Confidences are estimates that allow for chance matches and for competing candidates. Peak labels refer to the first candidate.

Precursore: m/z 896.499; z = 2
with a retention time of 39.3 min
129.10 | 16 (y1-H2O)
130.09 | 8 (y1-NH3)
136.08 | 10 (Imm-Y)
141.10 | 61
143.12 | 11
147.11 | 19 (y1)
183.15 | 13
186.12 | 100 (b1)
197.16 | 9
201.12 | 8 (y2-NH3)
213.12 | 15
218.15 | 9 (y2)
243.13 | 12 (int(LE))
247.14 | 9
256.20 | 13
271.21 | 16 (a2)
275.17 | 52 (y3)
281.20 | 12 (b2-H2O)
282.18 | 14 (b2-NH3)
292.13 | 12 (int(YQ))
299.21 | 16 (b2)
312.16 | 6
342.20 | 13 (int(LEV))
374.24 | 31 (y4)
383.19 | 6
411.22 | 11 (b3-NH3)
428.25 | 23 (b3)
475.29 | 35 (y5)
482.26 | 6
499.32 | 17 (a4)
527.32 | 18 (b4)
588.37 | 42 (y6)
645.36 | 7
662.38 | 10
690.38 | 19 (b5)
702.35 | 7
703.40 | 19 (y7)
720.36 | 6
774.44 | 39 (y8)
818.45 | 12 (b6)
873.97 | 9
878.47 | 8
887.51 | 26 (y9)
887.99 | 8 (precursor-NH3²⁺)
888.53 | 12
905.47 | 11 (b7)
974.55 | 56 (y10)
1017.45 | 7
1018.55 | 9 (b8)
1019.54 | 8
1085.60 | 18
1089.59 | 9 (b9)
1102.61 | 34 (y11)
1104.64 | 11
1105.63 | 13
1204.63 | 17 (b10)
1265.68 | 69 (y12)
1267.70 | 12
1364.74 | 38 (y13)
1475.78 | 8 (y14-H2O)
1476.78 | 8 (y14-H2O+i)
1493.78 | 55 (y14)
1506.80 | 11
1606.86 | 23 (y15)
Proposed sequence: (+57.02)-KLEVYQSIADLTVGAK (probable)
Modified residues: carbamidomethylation on the N-terminus
Molecular formula: C80H134N20O26
Calculated mass: 1790.9778 Da
Intensity explained: 77%
Bond coverage: 15 of 15

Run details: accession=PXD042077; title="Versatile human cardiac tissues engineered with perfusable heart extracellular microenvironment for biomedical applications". Species: Sus scrofa domesticus. Sample conditions: material: decellularized heart extracellular matrix hydrogel. Proteins were cut into peptides with trypsin. Instrument: Q Exactive HF, HCD.